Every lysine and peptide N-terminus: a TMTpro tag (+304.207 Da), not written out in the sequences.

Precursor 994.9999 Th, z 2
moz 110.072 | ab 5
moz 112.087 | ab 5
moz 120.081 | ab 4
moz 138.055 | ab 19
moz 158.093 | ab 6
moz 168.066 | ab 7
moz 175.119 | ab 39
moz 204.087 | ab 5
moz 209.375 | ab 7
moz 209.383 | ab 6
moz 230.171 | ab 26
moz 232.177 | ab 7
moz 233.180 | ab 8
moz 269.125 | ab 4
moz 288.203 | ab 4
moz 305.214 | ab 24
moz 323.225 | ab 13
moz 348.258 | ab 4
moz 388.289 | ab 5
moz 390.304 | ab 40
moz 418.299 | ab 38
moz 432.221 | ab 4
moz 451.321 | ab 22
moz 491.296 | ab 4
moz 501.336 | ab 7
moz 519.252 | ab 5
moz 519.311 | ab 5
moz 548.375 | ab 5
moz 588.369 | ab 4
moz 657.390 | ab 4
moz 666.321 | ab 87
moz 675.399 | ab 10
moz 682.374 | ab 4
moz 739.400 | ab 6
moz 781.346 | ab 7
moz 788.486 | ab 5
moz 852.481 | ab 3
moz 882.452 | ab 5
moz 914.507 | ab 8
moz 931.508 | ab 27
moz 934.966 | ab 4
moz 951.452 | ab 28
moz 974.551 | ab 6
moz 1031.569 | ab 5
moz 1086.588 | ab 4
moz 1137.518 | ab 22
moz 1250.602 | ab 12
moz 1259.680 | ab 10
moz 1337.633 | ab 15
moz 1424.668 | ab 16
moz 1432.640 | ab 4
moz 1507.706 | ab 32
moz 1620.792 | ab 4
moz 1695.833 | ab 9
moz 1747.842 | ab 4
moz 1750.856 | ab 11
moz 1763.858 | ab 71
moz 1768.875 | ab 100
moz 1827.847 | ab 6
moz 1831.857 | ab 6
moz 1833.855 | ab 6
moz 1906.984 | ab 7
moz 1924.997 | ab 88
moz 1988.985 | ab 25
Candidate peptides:
  IM[+15.9949]SSIGEGIDFSQER - 0.99
PTMs: oxidation on M2
Molecular formula: C78[13C]7H138N20[15N]2O30S
Calculated monoisotopic mass: 1987.9845 Da
Precursor mass error: +0.4 ppm
Explained intensity: 47%
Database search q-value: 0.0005
Source protein: Ankyrin repeat and SAM domain-containing protein 1A (ANKS1A, Q92625)
Residues whose order the peaks leave open: G6-E7, G8-I9, Q13-E14
Assigned peaks:
moz 110.072 | ab 5 | annotation ?
moz 112.087 | ab 5 | annotation R-NH3 immonium
moz 120.081 | ab 4 | annotation F immonium
moz 138.055 | ab 19 | annotation ?
moz 158.093 | ab 6 | annotation y1-NH3
moz 168.066 | ab 7 | annotation ?
moz 175.119 | ab 39 | annotation y1
moz 204.087 | ab 5 | annotation ?
moz 209.375 | ab 7 | annotation ?
moz 209.383 | ab 6 | annotation ?
moz 230.171 | ab 26 | annotation ?
moz 232.177 | ab 7 | annotation ?
moz 233.180 | ab 8 | annotation ?
moz 269.125 | ab 4 | annotation ?
moz 288.203 | ab 4 | annotation ?
moz 305.214 | ab 24 | annotation whole tag
moz 323.225 | ab 13 | annotation ?
moz 348.258 | ab 4 | annotation ?
moz 388.289 | ab 5 | annotation ?
moz 390.304 | ab 40 | annotation a1
moz 418.299 | ab 38 | annotation b1
moz 432.221 | ab 4 | annotation y3
moz 451.321 | ab 22 | annotation ?
moz 491.296 | ab 4 | annotation ?
moz 501.336 | ab 7 | annotation b2-CH4SO
moz 519.252 | ab 5 | annotation y4
moz 519.311 | ab 5 | annotation ?
moz 548.375 | ab 5 | annotation ?
moz 588.369 | ab 4 | annotation b3-CH4SO
moz 657.390 | ab 4 | annotation ?
moz 666.321 | ab 87 | annotation y5
moz 675.399 | ab 10 | annotation b4-CH4SO
moz 682.374 | ab 4 | annotation ?
moz 739.400 | ab 6 | annotation b4
moz 781.346 | ab 7 | annotation y6
moz 788.486 | ab 5 | annotation b5-CH4SO
moz 852.481 | ab 3 | annotation b5
moz 882.452 | ab 5 | annotation ?
moz 914.507 | ab 8 | annotation ?
moz 931.508 | ab 27 | annotation ?
moz 934.966 | ab 4 | annotation ?
moz 951.452 | ab 28 | annotation y8
moz 974.551 | ab 6 | annotation b7-CH4SO
moz 1031.569 | ab 5 | annotation b8-CH4SO
moz 1086.588 | ab 4 | annotation ?
moz 1137.518 | ab 22 | annotation y10
moz 1250.602 | ab 12 | annotation y11
moz 1259.680 | ab 10 | annotation b10-CH4SO
moz 1337.633 | ab 15 | annotation y12
moz 1424.668 | ab 16 | annotation y13
moz 1432.640 | ab 4 | annotation ?
moz 1507.706 | ab 32 | annotation y14-CH4SO
moz 1620.792 | ab 4 | annotation ?
moz 1695.833 | ab 9 | annotation ?
moz 1747.842 | ab 4 | annotation ?
moz 1750.856 | ab 11 | annotation ?
moz 1763.858 | ab 71 | annotation ?
moz 1768.875 | ab 100 | annotation ?
moz 1827.847 | ab 6 | annotation ?
moz 1831.857 | ab 6 | annotation ?
moz 1833.855 | ab 6 | annotation ?
moz 1906.984 | ab 7 | annotation ?
moz 1924.997 | ab 88 | annotation ?
moz 1988.985 | ab 25 | annotation p

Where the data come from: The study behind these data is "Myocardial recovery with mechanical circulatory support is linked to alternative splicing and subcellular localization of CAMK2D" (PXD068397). The sample material stems from Homo sapiens. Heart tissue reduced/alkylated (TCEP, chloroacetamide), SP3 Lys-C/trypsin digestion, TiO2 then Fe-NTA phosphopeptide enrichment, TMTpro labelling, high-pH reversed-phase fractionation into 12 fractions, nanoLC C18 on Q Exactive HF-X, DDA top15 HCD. The peptides come from proteins digested with trypsin. Mass spectrometer: Q Exactive HF-X. Peaks come from MaxQuant's processed lists, in which most multiply charged fragments are given as 1+.